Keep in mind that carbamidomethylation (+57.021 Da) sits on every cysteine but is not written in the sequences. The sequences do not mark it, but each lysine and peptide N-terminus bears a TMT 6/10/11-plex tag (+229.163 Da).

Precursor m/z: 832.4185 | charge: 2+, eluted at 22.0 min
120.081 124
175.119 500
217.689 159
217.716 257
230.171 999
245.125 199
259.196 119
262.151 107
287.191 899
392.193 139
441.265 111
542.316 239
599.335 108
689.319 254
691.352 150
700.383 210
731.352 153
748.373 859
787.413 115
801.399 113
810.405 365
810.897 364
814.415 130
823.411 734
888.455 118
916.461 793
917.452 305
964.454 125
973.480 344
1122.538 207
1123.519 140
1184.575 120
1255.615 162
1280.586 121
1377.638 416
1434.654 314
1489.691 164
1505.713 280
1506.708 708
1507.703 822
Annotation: 175.12 (y1 +R), 262.15 (y2 +S), 691.35 (y7), 748.37 (y8 +G), 964.45 (y10 +SE), 1280.59 (y14), 1377.64 (y15 +P), 689.32 (y15^2), 287.19 (b1 +G), 441.27 (b3 +PG), 542.32 (b4 +T), 599.34 (b5 +G), 700.38 (b6 +T), 787.41 (b7 +S), 916.46 (b8 +E), 973.48 (b9 +G), 1184.58 (b12 +PGG), 1255.62 (b13 +A), 245.13 (y2-NH3), 392.19 (y3-NH3), 731.35 (y8-NH3), 259.20 (a1), 823.41 (precursor-H2O^2), 120.08 (imm(F)), 230.17 (tag ion)
First choice: GPGTGTSEGPGGAFSR
Confidence: 99%
Modified residues: only the fixed ones
Calculated monoisotopic mass: 1662.8165 Da
Backbone bonds with an ion: 13 of 15
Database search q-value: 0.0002
Observed mass: 1662.822 Da

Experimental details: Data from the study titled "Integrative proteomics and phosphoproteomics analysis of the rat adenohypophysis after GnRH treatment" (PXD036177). Sample from Rattus norvegicus. Experimental condition: material: adenohypophysis; multiplexed conditions: negative control and GnRH (gonadorelin) treated. Digestion was done with trypsin. Acquisition: HCD on Q Exactive HF.